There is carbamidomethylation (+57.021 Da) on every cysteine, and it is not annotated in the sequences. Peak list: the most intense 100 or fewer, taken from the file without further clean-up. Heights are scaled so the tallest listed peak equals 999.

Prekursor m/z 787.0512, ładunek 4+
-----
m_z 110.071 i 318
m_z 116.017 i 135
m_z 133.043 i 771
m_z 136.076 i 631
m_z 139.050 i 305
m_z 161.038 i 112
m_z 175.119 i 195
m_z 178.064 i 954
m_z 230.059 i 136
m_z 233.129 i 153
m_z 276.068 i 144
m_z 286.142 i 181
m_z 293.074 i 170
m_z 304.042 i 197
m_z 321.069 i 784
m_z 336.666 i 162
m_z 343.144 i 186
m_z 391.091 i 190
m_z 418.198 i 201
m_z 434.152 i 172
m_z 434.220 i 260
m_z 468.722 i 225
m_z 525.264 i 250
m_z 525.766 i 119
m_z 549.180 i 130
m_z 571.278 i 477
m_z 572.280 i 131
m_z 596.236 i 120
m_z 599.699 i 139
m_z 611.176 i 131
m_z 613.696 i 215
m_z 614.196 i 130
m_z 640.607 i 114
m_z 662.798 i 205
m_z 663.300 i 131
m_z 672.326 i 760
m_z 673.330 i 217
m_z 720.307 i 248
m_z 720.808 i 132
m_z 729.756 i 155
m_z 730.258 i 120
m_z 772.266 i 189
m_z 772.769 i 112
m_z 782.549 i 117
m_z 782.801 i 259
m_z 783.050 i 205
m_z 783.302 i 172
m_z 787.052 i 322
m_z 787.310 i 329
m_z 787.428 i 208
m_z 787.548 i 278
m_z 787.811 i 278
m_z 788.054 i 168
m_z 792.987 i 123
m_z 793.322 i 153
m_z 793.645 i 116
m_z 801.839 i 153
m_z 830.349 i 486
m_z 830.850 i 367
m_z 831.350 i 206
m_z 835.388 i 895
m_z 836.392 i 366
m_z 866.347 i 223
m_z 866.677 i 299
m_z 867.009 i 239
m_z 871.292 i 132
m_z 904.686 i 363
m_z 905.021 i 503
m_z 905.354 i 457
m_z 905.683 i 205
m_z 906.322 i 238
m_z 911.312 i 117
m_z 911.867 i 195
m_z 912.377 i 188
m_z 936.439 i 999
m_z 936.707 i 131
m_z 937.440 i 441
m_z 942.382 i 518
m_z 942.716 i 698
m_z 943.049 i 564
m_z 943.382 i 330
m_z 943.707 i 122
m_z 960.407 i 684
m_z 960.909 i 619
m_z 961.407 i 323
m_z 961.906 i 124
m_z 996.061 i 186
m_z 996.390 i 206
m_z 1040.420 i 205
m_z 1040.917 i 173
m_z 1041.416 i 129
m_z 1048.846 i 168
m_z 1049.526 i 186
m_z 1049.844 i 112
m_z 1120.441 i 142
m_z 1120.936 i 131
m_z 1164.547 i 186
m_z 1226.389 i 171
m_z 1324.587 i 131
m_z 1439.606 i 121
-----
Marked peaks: 110.071 (imm. H), 133.043 (a1), 136.076 (imm. Y), 175.119 (y1), 286.142 (y4 2+), 293.074 (a2), 321.069 (b2), 336.666 (y5 2+), 391.091 (internal-DCD), 418.198 (y6 2+), 434.152 (b3), 434.220 (y3), 468.722 (y7 2+), 525.264 (y8 2+), 525.766 (y8 2+ M+1), 549.180 (b4), 571.278 (y4), 572.280 (y4 M+1), 596.236 (internal-PYGYD), 613.696 (b9 2+), 614.196 (b9 2+ M+1), 640.607 (y15 3+), 662.798 (y10 2+), 663.300 (y10 2+ M+1), 672.326 (y5), 673.330 (y5 M+1), 720.307 (y11 2+), 720.808 (y11 2+ M+1), 772.266 (b12 2+), 772.769 (b12 2+ M+1), 782.549 (precursor-H2O 4+), 782.801 (precursor-NH3 4+), 783.050 (precursor-NH3 4+ M+1), 783.302 (precursor-NH3 4+ M+2), 787.052 (precursor 4+), 792.987 (y18 3+), 793.322 (y18 3+ M+1), 801.839 (y12 2+), 830.349 (y13 2+), 830.850 (y13 2+ M+1), 831.350 (y13 2+ M+2), 835.388 (y6), 836.392 (y6 M+1), 866.347 (y20 3+), 866.677 (y20 3+ M+1), 867.009 (y20 3+ M+2), 904.686 (y21 3+), 905.021 (y21 3+ M+1), 905.354 (y21 3+ M+2), 905.683 (y21 3+ M+3), 906.322 (b7), 911.312 (b14 2+), 936.439 (y7), 937.440 (y7 M+1), 942.382 (y22 3+), 942.716 (y22 3+ M+1), 943.049 (y22 3+ M+2), 943.382 (y22 3+ M+3), 960.407 (y15 2+), 960.909 (y15 2+ M+1), 961.407 (y15 2+ M+2), 961.906 (y15 2+ M+3), 1040.420 (y16 2+), 1040.917 (y16 2+ M+1), 1041.416 (y16 2+ M+2), 1048.846 (b16 2+), 1049.526 (y8), 1120.441 (y17 2+), 1120.936 (y17 2+ M+1), 1164.547 (y9), 1226.389 (b9), 1324.587 (y10), 1439.606 (y11)
Ranked matches: {"CCLDGYHCCPYGYDCDLTYTHCVR": 0.99}
PTMs: only the fixed ones
Share of listed intensity explained: 80%
Cleavages seen: 19 of 23
Observed mass: 3144.176 Da

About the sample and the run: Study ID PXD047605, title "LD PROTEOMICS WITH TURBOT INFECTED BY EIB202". The sample was sourced from Scophthalmus maximus. Experimental condition: material: liver lipid droplets; time: 48 hours post-injection; treatment: PBS injection (control). Peptides were generated by digestion with trypsin. Spectra were recorded on Q Exactive HF using HCD fragmentation.